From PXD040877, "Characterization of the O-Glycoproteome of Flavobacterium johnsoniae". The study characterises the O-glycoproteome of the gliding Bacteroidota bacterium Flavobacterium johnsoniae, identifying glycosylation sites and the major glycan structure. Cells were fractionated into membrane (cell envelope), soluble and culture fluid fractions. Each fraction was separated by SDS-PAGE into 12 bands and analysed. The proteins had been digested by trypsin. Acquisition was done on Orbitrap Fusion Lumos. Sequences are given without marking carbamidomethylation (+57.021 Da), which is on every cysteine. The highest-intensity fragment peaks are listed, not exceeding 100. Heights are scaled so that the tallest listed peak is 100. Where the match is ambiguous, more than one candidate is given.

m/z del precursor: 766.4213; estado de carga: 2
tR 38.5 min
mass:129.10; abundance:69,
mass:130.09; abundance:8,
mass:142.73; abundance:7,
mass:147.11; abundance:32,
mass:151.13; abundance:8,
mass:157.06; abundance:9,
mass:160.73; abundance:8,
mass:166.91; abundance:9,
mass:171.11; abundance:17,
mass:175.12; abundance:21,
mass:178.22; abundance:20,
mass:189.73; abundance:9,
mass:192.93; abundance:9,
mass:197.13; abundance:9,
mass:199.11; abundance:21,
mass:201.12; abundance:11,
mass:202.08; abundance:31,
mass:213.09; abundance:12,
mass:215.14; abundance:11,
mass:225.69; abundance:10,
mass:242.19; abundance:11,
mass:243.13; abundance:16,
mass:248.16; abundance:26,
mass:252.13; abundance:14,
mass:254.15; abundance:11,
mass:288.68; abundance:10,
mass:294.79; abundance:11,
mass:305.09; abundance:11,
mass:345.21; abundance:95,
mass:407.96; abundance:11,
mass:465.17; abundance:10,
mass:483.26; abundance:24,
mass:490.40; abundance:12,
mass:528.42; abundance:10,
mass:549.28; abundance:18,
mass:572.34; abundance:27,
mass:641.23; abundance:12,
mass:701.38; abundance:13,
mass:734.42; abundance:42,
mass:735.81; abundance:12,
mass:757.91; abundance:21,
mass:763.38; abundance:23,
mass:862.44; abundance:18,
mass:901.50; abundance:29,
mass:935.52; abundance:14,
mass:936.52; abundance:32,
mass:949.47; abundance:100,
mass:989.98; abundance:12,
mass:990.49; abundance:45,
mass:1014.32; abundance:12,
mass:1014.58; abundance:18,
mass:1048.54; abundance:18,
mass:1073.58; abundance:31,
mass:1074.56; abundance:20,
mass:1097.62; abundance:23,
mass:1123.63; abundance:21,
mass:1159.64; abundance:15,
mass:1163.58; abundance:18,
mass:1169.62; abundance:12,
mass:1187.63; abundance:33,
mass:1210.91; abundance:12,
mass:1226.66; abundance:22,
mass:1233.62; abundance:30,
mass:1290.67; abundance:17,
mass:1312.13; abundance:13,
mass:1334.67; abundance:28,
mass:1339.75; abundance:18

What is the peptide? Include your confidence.
KLEM[Oxidation]LSLEGGLPTK
How sure: 99%

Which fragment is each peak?
y1-H2O at 129.10 | y1-NH3 at 130.09 | y1 at 147.11 | b2 at 242.19 | y2 at 248.16 | y3 at 345.21 | y6 at 572.34 | y7 at 701.38 | prec-CH4SO^2 at 734.42 | prec-NH3^2 at 757.91 | y9 at 901.50 | y10 at 1014.58 | b10 at 1074.56 | y11-CH4SO at 1097.62 | b11-CH4SO at 1123.63 | a11 at 1159.64 | b11-H2O at 1169.62 | b11 at 1187.63 | y12-CH4SO at 1226.66 | y12 at 1290.67 | y13-CH4SO at 1339.75

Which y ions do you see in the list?
y1, y2, y3, y6, y7, y9, y10 and y12.

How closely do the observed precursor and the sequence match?
Taking 766.4236 as the calculated m/z, the error equals -3.1 ppm.

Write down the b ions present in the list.
b2, b10 and b11.

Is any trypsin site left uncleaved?
n = 1; after K1.